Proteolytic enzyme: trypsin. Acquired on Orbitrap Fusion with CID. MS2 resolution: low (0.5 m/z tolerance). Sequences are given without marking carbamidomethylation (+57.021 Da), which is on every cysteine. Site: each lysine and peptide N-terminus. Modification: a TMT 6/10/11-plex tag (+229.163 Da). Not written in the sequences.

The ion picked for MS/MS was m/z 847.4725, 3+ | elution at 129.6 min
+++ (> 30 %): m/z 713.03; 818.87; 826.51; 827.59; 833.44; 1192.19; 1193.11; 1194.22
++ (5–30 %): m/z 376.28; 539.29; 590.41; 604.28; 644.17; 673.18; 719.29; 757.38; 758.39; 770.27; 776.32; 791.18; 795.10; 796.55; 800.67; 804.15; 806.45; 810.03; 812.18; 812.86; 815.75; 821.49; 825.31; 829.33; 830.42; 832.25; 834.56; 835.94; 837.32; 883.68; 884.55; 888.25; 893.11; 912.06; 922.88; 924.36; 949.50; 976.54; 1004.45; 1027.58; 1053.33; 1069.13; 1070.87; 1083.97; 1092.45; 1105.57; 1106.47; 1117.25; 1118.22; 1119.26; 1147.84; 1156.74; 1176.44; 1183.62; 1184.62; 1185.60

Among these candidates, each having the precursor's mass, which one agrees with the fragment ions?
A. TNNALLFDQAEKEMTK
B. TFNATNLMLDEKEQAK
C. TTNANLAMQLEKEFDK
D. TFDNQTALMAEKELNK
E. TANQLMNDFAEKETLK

E

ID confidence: almost certain
Fragment assignments:
757.38  b5
644.17  b4
949.50  y12 2+
376.28  y1
719.29  y4
590.41  y3
1105.57  y15 2+
770.27  y9 2+